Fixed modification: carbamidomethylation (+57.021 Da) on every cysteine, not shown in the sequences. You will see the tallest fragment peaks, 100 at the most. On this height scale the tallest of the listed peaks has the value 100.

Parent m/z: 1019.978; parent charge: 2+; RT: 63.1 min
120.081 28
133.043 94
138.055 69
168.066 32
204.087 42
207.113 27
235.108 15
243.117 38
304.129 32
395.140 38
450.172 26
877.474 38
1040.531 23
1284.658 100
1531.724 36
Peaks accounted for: 877.474 -> y9; 1040.531 -> y10; 1284.658 -> y12; 1531.724 -> y14; 235.108 -> b2; 395.140 -> b3; 207.113 -> a2; 120.081 -> imm. F; 133.043 -> imm. C(cam)
Top candidate: SFCLSCPFYGTTTITGAR
Confidence in the match: probable, 90%
Alternatives: none close
Elemental formula: C89H135N23O28S2; Bonds covered: 6 of 17; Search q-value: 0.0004; Source protein: Sushi, von Willebrand factor type A, EGF and pentraxin domain-containing protein 1 (SVEP1, F6Z058); Residues: 1137-1154; Taxon: Equus caballus; Precursor neutral mass: 2037.941 Da; Order not fixed by the main ion series: S1-F2, S5-C6, P7-F8, G10-R18

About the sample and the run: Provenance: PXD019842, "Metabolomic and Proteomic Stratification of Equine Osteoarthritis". Organism of origin: Equus caballus. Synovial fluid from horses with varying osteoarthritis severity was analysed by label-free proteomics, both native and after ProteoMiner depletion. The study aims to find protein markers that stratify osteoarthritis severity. Experimental condition: material: synovial fluid; extract: ProteoMiner depleted. Digestion enzyme: trypsin. Which instrument? Q Exactive.